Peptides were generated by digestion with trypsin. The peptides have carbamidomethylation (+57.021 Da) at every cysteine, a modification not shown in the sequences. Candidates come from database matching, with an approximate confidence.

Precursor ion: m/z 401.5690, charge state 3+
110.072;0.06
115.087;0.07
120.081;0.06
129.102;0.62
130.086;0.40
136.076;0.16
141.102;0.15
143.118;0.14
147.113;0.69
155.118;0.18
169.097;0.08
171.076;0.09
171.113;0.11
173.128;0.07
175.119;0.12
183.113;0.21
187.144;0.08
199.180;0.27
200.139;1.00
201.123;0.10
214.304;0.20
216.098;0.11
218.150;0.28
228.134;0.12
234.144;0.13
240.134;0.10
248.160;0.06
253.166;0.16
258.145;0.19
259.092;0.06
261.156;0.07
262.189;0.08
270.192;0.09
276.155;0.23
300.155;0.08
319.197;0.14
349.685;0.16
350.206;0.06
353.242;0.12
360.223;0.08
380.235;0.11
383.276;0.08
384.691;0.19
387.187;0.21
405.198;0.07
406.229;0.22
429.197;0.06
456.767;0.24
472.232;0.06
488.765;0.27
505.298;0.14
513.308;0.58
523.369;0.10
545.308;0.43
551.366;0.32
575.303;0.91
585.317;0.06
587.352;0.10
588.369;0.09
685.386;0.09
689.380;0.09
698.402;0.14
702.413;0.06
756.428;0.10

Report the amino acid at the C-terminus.
Lysine, symbol K.

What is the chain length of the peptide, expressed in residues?
11 residues long.

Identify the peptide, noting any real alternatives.
  LLRPAM[Oxidation]VSTAK 99%

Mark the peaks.
129.102 y1-H2O, 130.086 y1-NH3, 147.113 y1, 199.180 a2, 200.139 y2-H2O, 201.123 y2-NH3, 218.150 y2, 319.197 y3, 380.235 precursor-CH4SO^3, 383.276 b3, 406.229 y4, 456.767 y9-CH4SO^2, 472.232 int RPAM[Oxidation], 488.765 y9^2, 505.298 y5, 513.308 y10-CH4SO^2, 523.369 a5, 545.308 y10^2, 551.366 b5, 698.402 b6, 756.428 y8-CH4SO

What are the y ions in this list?
y1, y2, y3, y4, y5, y9 and y10.

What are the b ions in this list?
b3, b5 and b6.